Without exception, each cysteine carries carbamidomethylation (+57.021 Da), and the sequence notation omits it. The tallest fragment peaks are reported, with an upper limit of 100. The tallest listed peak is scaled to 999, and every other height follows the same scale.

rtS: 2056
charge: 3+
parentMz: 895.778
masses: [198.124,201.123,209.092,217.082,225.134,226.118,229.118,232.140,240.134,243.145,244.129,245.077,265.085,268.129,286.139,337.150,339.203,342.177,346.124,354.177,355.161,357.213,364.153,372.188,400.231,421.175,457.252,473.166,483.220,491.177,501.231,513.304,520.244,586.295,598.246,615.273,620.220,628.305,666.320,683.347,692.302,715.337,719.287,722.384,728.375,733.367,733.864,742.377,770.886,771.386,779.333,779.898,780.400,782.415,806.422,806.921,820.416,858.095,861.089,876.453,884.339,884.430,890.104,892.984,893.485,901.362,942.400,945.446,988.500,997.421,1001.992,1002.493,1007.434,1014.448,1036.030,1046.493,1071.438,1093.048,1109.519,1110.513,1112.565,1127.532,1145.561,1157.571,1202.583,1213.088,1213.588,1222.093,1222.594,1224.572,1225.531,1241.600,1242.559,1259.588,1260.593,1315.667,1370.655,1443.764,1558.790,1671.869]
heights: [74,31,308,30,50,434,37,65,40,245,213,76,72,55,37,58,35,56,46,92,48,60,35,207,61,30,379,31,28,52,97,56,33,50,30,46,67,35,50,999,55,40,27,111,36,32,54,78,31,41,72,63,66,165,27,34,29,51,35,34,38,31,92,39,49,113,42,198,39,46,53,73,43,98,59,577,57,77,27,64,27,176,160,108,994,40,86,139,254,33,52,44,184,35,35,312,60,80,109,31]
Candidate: NKEENGNDLIDKIGVTM(+31.99)VPEGPAGR (90%)
Taxon: Acetivibrio thermocellus
Precursor neutral mass: 2684.312 Da
Labelled peaks:
201.123  int VT
225.134  b(2)-H2O
226.118  b(2)-NH3
229.118  int DL
232.140  y(2)
243.145  b(2)
244.129  int DK
265.085  int TM(+31.99)
342.177  y(7)²⁺
354.177  b(3)-H2O
355.161  b(3)-NH3
357.213  int IDK
364.153  int VTM(+31.99)
372.188  b(3)
400.231  y(4)
421.175  int GVTM(+31.99)
457.252  y(5)
483.220  b(4)-H2O
501.231  b(4)
586.295  y(6)
598.246  b(5)-NH3
615.273  b(5)
666.320  y(7)-NH3
683.347  y(7)
722.384  y(14)²⁺
733.367  b(13)-H2O²⁺
733.864  b(13)-NH3²⁺
742.377  b(13)²⁺
770.886  b(14)²⁺
771.386  y(15)-NH3²⁺
779.898  y(15)²⁺
780.400  y(15)²⁺ M+1
782.415  y(8)
820.416  b(15)²⁺
884.339  b(8)-NH3
890.104  prec-NH3³⁺
892.984  y(17)²⁺
893.485  y(17)²⁺ M+1
901.362  b(8)
945.446  y(9)
997.421  b(9)-NH3
1001.992  b(18)²⁺
1002.493  b(18)²⁺ M+1
1014.448  b(9)
1036.030  y(20)²⁺
1046.493  y(10)
1093.048  y(21)²⁺
1109.519  b(10)-H2O
1110.513  b(10)-NH3
1127.532  b(10)
1145.561  y(11)
1157.571  y(22)²⁺
1202.583  y(12)
1213.088  y(23)-H2O²⁺
1213.588  y(23)-NH3²⁺
1222.093  y(23)²⁺
1222.594  y(23)²⁺ M+1
1225.531  b(11)-NH3
1242.559  b(11)
1315.667  y(13)
1370.655  b(12)
1443.764  y(14)
1558.790  y(15)
1671.869  y(16)

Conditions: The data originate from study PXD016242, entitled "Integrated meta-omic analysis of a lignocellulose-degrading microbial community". Sample details: organism: SEM1b microbial consortium (Ruminiclostridium thermocellum, Coprothermobacter proteolyticus, Methanothermobacter thermautotrophicus and others); material: cells from culture; medium: spruce cellulose medium; time: 23 h. Proteolytic enzyme: trypsin. Which instrument and fragmentation? Q Exactive and HCD.